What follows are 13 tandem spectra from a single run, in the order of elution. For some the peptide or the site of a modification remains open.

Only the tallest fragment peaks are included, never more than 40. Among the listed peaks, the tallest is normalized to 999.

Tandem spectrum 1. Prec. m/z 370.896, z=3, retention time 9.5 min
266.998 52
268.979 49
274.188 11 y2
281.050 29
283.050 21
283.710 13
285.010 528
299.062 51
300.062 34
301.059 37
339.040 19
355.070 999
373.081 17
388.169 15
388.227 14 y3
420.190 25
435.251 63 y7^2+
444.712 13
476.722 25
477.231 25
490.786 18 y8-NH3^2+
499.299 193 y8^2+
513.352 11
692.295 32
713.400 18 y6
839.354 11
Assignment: LKRPVENVR
Chance of being right: 90%
Explained intensity: 14%
Bonds covered: 5 of 8
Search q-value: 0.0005
Taxon: Myxococcus xanthus

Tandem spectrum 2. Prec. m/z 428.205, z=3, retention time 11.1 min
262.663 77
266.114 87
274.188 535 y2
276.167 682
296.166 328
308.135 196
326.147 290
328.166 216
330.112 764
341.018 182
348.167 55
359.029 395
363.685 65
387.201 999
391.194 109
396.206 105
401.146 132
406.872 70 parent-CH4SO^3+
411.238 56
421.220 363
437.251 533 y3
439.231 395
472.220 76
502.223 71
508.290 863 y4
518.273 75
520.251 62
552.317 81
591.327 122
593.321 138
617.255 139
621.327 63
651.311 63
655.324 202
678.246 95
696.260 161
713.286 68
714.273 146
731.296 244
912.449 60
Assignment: M[+15.9949]YQGAHAAYVR
Chance of being right: 90%
Explained intensity: 21%
Bonds covered: 3 of 10
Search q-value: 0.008
Taxon: Myxococcus xanthus

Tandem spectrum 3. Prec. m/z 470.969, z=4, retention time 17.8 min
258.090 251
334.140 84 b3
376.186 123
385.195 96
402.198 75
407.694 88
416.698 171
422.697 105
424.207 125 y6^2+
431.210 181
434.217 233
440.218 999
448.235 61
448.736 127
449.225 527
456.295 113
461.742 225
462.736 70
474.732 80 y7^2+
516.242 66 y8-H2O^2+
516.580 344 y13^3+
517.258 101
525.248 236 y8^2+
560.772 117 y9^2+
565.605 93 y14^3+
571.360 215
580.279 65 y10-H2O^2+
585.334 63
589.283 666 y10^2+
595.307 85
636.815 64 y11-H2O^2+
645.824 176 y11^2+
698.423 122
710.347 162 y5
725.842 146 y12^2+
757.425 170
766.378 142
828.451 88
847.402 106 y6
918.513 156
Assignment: GEFPC[+57.0215]IGATTHDEYRK
Chance of being right: 99%
Explained intensity: 36%
Bonds covered: 10 of 15
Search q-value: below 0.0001
Taxon: Myxococcus xanthus

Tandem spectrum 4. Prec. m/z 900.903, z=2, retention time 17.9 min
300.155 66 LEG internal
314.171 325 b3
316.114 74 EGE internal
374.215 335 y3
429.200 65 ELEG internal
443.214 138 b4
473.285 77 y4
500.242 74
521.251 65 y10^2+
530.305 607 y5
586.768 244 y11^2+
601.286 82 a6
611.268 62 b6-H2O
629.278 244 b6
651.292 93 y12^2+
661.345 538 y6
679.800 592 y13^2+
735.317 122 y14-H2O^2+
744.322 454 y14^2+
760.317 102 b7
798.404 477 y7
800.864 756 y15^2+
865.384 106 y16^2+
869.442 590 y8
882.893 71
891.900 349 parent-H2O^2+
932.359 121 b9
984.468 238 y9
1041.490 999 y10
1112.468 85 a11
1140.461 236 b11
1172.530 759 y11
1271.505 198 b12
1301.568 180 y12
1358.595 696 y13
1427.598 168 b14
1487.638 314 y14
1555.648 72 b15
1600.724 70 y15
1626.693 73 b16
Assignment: AELEGEMGDAHMGVQAR
Chance of being right: 80%
Lower-ranked matches: AEIEGEMGDAHMGVQAR, 15%

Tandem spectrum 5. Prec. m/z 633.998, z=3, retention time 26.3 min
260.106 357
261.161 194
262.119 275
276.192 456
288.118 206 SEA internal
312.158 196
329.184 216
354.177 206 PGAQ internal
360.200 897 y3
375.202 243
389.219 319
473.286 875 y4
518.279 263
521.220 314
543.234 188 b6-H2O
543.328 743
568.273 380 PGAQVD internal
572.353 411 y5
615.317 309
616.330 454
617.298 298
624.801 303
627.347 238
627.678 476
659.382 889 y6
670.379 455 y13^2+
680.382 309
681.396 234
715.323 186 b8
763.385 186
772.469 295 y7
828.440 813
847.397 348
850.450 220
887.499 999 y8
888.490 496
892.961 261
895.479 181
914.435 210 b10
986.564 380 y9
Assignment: VSEASSPGAQVDLSVLGQR
Chance of being right: 99%
Explained intensity: 43%
Bonds covered: 9 of 18
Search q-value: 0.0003
Taxon: Myxococcus xanthus

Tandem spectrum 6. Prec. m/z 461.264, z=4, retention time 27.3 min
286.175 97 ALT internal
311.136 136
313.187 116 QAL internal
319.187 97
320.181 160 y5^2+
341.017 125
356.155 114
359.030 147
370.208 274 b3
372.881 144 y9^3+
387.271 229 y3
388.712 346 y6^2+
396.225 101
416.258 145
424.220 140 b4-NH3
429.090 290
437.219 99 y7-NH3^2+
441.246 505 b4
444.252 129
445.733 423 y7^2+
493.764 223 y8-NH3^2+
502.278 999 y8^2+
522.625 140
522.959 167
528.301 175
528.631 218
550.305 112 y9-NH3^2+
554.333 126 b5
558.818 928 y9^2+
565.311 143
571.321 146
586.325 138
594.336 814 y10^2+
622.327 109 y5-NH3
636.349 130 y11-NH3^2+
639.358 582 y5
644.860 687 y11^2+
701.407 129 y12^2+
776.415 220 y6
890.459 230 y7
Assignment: LQQALTALLNHHDVLR
Chance of being right: 99%
Explained intensity: 76%
Bonds covered: 10 of 15
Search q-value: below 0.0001
Taxon: Myxococcus xanthus

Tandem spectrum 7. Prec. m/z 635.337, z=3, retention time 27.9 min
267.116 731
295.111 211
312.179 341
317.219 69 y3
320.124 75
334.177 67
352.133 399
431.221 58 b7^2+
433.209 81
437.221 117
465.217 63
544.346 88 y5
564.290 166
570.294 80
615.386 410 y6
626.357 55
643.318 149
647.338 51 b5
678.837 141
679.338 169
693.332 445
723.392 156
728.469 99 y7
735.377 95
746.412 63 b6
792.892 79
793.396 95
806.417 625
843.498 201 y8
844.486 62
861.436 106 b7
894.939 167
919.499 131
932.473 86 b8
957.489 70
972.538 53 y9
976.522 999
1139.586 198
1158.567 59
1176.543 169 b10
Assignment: FLKEEVDAEDIAQVVAK
Chance of being right: 99%
Explained intensity: 19%
Bonds covered: 9 of 16
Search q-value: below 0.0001
Taxon: Myxococcus xanthus
Likely interfering peptide: MYGLLENQFR, 2+, precursor 635.82. Ions: 295.111 [b2], 352.133 [b3], 465.217 [b4], 564.290 [y4], 693.332 [y5], 806.417 [y6], 919.499 [y7], 976.522 [y8], 1139.586 [y9]

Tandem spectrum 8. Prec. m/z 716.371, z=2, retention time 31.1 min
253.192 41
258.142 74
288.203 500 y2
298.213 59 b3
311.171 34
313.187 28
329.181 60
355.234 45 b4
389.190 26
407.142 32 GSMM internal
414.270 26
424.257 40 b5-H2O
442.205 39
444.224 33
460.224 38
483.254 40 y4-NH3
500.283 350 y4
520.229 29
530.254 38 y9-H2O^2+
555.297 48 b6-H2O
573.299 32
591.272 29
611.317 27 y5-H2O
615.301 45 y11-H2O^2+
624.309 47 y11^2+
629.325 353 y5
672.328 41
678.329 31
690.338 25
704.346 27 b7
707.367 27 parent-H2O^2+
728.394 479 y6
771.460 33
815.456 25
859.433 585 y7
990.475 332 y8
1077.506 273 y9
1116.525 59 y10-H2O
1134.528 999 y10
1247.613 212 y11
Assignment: ALIGSMMVEPDLR
Chance of being right: 99%
Explained intensity: 88%
Bonds covered: 9 of 12
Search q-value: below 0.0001
Taxon: Myxococcus xanthus

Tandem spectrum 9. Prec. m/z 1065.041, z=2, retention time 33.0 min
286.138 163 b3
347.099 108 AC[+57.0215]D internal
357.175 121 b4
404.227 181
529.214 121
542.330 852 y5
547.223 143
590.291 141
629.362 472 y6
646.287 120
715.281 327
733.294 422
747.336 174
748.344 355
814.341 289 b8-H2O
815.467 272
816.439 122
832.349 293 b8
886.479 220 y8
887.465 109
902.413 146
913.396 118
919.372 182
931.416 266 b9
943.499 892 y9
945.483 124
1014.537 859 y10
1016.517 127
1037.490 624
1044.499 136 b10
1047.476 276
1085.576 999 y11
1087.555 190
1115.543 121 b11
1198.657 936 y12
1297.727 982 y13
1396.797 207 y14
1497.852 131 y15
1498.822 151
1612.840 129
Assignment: GDIAC[+57.0215]DTVVLAAGAWSPQVAK
Chance of being right: 99%
Explained intensity: 64%
Bonds covered: 12 of 20
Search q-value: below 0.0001
Taxon: Myxococcus xanthus

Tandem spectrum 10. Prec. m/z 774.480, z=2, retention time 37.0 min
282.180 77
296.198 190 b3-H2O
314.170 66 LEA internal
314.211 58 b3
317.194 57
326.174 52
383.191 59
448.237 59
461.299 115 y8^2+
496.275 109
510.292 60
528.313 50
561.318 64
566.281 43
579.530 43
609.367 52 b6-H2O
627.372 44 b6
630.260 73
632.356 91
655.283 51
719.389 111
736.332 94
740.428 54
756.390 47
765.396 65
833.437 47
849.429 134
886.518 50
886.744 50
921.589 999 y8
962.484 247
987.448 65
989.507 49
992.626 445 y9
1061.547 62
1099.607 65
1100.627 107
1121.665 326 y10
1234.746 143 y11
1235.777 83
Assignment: VTILEAPPNLLVIR
Chance of being right: 90%
Explained intensity: 52%
Bonds covered: 4 of 13
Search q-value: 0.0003
Taxon: Myxococcus xanthus
Likely interfering peptide: GTPGMTGADLENLVNESALMAAR, 3+, precursor 773.37. Ions: 317.194 [y3], 448.237 [y4], 561.318 [y5], 632.356 [y6], 719.389 [y7], 1061.547 [y10]

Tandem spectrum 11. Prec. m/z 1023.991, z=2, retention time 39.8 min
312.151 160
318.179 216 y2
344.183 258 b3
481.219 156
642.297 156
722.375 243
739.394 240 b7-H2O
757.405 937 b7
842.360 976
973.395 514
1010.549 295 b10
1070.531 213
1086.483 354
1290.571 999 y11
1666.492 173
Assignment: TLELSNVPGVTEDQDMLW
Chance of being right: 60%
Lower-ranked matches: none of these, 40%

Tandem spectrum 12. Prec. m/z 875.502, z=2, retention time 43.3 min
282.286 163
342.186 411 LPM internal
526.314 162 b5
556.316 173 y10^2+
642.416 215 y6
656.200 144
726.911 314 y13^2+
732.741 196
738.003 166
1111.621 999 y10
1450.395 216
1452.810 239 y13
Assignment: ALLPMLPADWPLVVSK
Chance of being right: 90%
Explained intensity: 74%
Bonds covered: 4 of 15
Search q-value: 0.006
Taxon: Myxococcus xanthus

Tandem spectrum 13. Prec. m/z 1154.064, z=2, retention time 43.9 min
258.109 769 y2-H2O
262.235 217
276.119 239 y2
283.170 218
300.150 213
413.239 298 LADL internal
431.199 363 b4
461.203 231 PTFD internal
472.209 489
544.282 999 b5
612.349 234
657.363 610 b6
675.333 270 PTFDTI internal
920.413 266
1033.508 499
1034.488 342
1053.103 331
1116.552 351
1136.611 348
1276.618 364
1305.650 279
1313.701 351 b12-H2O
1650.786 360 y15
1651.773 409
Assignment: MLADLIPTFDTINMIGGEVEQ
Chance of being right: 60%
Lower-ranked matches: none of these, 40%

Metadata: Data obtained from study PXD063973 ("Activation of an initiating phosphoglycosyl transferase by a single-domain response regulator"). The sample is from Myxococcus xanthus DK 1622. Recorded for this sample: strain: DK1622 background; material: cells. The peptides come from proteins digested with trypsin. Instrument: Orbitrap Exploris 480; fragmentation: HCD.